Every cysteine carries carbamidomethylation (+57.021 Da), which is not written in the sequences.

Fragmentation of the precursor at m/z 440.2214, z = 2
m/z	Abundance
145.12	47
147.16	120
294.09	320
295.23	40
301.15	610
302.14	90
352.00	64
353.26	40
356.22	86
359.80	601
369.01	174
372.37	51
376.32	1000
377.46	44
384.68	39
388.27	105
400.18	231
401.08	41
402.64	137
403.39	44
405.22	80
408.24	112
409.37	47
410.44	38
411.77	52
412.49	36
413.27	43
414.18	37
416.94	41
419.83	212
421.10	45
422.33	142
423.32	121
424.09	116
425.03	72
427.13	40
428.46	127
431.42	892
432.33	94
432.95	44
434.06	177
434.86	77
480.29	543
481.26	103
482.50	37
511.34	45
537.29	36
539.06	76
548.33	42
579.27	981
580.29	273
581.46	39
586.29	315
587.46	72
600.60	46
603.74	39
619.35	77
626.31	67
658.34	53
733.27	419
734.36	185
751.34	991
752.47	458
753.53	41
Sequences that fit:
  QTAREM[+15.9949]K | probable, 95%
Modified residues: oxidation on M6
Chemical formula: C34H62N12O13S
Monoisotopic mass: 878.4280 Da
Error: +0.3 ppm
Explained intensity: 57%
Bond coverage: 4 of 6
Taxon: Homo sapiens
Precursor neutral mass: 878.428 Da
Peaks accounted for: 147.16: y1 | 294.09: y2 | 301.15: b3 | 376.32: y6 2+ | 405.22: y3-H2O | 431.42: p-H2O 2+ | 579.27: y4 | 580.29: y4 iso1 | 586.29: b5 | 587.46: b5 iso1 | 733.27: b6 | 751.34: y6 | 752.47: y6 iso1

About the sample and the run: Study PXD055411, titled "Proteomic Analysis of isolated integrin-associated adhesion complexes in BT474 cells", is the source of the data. Organism(s): Homo sapiens. Integrin-associated adhesion complexes were isolated from HER2-positive BT474 breast cancer cells plated on different extracellular matrix substrates (fibronectin, collagen, latency-associated peptide) and analysed by proteomics. The study relates to adhesion and receptor trafficking in the context of trastuzumab response, with repeated independent experiments each run as several fractions. Sample conditions: strain: BT474; material: isolated integrin-associated adhesion complexes. The data come from LTQ FT. Expect fragment mass errors of up to 0.5 m/z.